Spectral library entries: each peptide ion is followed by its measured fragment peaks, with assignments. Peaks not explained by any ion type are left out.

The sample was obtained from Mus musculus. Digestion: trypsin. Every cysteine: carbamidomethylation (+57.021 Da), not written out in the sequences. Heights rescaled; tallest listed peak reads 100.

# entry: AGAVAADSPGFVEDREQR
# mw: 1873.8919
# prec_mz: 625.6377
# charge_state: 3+
Ion m/z	Relative intensity	label
129.0658	12	b(2)
143.1179	12	internal-AV-28
155.0815	14	internal-PG
171.1122	6	internal-AV
175.1185	6	y(1)
200.1029	43	b(3)
228.1339	7	internal-GAV
271.1760	19	a(4)
294.6627	4	y(4)(2+)
299.1712	12	b(4)
303.1776	13	y(2)
370.2071	4	b(5)
568.2827	4	y(9)(2+)
588.3202	10	y(4)
608.2866	7	y(10)-17(2+)
616.8030	21	y(10)(2+)
651.3134	7	y(11)-18(2+)
660.3194	81	y(11)(2+)
717.8337	26	y(12)(2+)
744.3494	4	y(13)-18(2+)
753.3515	55	y(13)(2+)
779.8645	4	y(14)-18(2+)
788.8703	100	y(14)(2+)
838.4044	10	y(15)(2+)
914.4349	4	y(7)-17
Confidence: very strong, 99%

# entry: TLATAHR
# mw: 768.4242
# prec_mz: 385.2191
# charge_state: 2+
Ion m/z	Relative intensity	label
110.0715	32	imm(H)
158.0925	9	y(1)-17
175.1189	100	y(1)
187.1440	44	a(2)
215.1389	9	b(2)
484.2608	8	y(4)
555.2966	33	y(5)
Confidence: strong, 90%